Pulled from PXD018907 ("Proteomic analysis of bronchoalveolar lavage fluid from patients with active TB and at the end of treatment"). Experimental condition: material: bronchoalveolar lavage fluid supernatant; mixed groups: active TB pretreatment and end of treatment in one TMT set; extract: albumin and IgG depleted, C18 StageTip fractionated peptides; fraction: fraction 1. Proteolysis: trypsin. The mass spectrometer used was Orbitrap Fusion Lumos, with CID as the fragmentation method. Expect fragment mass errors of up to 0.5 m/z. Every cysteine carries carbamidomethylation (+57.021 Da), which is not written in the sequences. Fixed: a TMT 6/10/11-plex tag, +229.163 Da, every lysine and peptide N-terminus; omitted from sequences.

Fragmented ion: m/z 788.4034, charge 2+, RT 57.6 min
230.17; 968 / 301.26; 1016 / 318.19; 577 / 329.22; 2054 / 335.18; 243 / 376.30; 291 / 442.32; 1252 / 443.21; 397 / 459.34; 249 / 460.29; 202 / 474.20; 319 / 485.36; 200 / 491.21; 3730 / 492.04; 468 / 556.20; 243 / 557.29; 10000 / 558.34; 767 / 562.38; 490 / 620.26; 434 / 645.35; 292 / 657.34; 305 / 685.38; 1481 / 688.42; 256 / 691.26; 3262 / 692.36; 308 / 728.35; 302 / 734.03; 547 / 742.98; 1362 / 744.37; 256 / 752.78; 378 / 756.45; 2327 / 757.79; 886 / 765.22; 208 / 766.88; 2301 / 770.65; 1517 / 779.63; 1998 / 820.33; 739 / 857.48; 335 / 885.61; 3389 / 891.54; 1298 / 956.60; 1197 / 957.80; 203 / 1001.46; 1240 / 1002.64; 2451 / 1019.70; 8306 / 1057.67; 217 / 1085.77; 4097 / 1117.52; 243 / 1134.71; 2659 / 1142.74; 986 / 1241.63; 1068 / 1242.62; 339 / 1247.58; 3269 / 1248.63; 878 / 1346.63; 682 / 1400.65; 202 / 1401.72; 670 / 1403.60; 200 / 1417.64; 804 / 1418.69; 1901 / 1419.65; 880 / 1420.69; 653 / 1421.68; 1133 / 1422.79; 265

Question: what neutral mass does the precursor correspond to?
The value is 1574.792 Da, the product of (m/z − 1.00728) and 2.

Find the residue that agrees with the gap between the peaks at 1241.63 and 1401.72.
A difference of 160.09 is observed; it matches cysteine (C) with carbamidomethylation, residue mass 160.03.

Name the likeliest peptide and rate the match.
VLDQAEAEGVCR, probability 99%

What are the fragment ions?
301.26 a1
318.19 y2-NH3
329.22 b1
335.18 y2
442.32 b2
443.21 b2 13C
474.20 y4-NH3
491.21 y4
492.04 y4 13C
557.29 b3
558.34 b3 13C
620.26 y5
657.34 a4
685.38 b4
691.26 y6
692.36 y6 13C
728.35 a5
756.45 b5
779.63 precursor-H2O^2
820.33 y7
857.48 a6
885.61 b6
891.54 y8
956.60 b7
957.80 b7 13C
1001.46 y9-H2O
1019.70 y9
1057.67 a8
1085.77 b8
1117.52 y10-NH3
1134.71 y10
1142.74 b9
1241.63 b10
1242.62 b10 13C
1247.58 y11
1248.63 y11 13C
1401.72 b11

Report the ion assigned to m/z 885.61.
The peak at m/z 885.61 is b6: the first 6 residues (VLDQAE), charge 1+.